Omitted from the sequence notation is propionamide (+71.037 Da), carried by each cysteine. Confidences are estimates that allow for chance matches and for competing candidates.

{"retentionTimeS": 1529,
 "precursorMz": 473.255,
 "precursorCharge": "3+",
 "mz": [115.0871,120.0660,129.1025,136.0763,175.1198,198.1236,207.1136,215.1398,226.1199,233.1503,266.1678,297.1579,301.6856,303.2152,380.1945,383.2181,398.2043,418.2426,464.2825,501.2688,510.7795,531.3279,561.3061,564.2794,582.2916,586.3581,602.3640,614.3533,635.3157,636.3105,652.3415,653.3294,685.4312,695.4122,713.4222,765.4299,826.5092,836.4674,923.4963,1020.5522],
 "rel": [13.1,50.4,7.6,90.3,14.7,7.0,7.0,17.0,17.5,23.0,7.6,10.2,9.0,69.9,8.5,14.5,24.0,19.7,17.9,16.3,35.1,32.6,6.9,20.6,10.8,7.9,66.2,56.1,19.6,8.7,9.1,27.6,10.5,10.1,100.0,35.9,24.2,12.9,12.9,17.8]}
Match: PQATPSAYAIDKR
Certainty: 99%
Mods: none
Formula: C62H100N18O20
Calculated mass: 1416.7361 Da
Share of listed intensity explained: 62%
Cleavages seen: 11 of 12
Order taken from the database: P1-Q2
Peak annotations: immonium Y at 136.08; y1+ at 175.12; a2+ at 198.12; b2+ at 226.12; y4++ at 266.17; b3+ at 297.16; y5++ at 301.69; y2+ at 303.22; b4-H2O+ at 380.19; y6++ at 383.22; b4+ at 398.20; y3+ at 418.24; y9++ at 510.78; y4+ at 531.33; y10++ at 561.31; b6-H2O+ at 564.28; b6+ at 582.29; y5+ at 602.36; b7-H2O+ at 635.32; y12-NH3++ at 652.34; b7+ at 653.33; y6+ at 765.43; y7+ at 836.47; y8+ at 923.50; y9+ at 1020.55

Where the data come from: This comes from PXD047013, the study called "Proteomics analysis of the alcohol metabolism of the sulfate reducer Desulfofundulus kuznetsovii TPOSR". The sample was prepared from Desulfofundulus sp. TPOSR. Sample details: strain: TPOSR (DSM 110707); genome: GCF_011393055.1; material: cells; treatment: lactate (20 mM) as electron donor; time: mid-exponential phase. Proteolytic enzyme: trypsin. Spectra were acquired by HCD fragmentation; the instrument was Orbitrap Exploris 480.